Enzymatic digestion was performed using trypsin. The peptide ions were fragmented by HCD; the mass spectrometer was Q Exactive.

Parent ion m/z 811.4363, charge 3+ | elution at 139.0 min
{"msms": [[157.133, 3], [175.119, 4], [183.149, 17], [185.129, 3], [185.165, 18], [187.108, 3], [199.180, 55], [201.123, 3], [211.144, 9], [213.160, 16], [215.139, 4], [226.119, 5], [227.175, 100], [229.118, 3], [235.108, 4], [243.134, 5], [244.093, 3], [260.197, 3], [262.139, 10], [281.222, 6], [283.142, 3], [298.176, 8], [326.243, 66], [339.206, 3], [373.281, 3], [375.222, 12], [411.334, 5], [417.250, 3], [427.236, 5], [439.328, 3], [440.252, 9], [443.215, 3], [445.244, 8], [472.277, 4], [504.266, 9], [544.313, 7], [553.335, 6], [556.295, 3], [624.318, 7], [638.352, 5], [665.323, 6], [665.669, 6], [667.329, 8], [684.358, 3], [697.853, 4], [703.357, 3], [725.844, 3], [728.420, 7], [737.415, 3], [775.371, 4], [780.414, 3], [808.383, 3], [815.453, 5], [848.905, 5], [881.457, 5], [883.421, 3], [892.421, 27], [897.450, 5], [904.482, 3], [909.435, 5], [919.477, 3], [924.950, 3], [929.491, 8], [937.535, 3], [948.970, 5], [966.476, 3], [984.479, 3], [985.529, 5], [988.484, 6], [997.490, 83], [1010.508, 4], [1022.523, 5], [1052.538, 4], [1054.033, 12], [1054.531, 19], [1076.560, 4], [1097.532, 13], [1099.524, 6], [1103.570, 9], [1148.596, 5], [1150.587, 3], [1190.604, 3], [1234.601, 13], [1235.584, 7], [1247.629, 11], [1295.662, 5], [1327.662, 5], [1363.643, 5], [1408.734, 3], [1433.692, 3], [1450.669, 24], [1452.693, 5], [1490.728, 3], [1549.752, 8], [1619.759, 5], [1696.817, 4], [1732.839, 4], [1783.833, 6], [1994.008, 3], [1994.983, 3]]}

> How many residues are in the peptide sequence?
Residues: 21.

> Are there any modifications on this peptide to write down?
No modification to report.

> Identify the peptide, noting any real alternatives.
LLVIPISFVSEHSETLYELDK
Confidence: 0.99

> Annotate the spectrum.
262.14  y2
375.22  y3
504.27  y4
667.33  y5
780.41  y6
881.46  y7
1010.51  y8
1097.53  y9
1234.60  y10
1363.64  y11
1450.67  y12
725.84  y12(2+)
1549.75  y13
775.37  y13(2+)
1696.82  y14
848.91  y14(2+)
1783.83  y15
892.42  y15(2+)
948.97  y16(2+)
997.49  y17(2+)
1054.03  y18(2+)
1103.57  y19(2+)
227.18  b2
326.24  b3
439.33  b4
883.42  y15-H2O(2+)
988.48  y17-H2O(2+)
199.18  a2
411.33  a4
183.15  int(IP-CO)
185.17  int(LV-CO)
187.11  int(VS)
201.12  int(IS)
211.14  int(IP)
213.16  int(LV)
215.14  int(TL)
229.12  int(LD)
235.11  int(SF)
243.13  int(EL)
298.18  int(PIS)
445.24  int(PISF)
544.31  int(PISFV)
1054.53  y18(2+) iso1

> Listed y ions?
y2, y3, y4, y5, y6, y7, y8, y9, y10, y11, y12, y13, y14, y15, y16, y17, y18 and y19.

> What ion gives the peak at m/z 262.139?
What appears at m/z 262.139 is y2, namely the last 2 residues (DK), charge 1+.